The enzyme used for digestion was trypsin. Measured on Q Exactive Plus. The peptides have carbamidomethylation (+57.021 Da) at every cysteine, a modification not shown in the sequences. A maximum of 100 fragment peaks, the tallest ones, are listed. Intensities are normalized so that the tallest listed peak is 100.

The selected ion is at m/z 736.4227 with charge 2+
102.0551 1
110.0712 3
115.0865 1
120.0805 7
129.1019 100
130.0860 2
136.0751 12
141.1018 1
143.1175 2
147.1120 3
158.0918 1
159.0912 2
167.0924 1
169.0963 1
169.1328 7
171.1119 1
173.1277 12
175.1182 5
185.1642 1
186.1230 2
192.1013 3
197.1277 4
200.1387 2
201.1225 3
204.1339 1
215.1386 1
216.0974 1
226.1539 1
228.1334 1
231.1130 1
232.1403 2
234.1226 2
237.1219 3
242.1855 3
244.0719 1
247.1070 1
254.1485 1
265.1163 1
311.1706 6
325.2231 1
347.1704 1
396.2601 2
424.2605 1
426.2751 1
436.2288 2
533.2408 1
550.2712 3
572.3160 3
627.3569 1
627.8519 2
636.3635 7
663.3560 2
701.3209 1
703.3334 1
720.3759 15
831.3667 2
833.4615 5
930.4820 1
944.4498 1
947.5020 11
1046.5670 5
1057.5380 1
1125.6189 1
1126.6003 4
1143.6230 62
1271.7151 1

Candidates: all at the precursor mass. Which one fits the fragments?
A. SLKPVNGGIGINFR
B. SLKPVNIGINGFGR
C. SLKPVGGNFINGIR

The peptide is SLKPVNIGINGFGR (B).

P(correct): 99%
Annotated peaks: y1 = 175.1182 | y2 = 232.1403 | y4 = 436.2288 | y5 = 550.2712 | y6 = 663.3560 | y7 = 720.3759 | y8 = 833.4615 | y9 = 947.5020 | y10 = 1046.5670 | y11 = 1143.6230 | y11^2+ = 572.3160 | y12 = 1271.7151 | y12^2+ = 636.3635 | b2 = 201.1225 | y1-NH3 = 158.0918 | y5-NH3 = 533.2408 | y9-NH3 = 930.4820 | y11-NH3 = 1126.6003 | y12-NH3^2+ = 627.8519 | a2 = 173.1277 | internal IG-CO = 143.1175 | internal PV-CO = 169.1328 | internal IG = 171.1119 | internal PV = 197.1277 | internal NI-CO = 200.1387 | internal KP = 226.1539 | internal NI = 228.1334 | internal LK = 242.1855 | internal PVN = 311.1706 | internal KPV = 325.2231 | Imm-F = 120.0805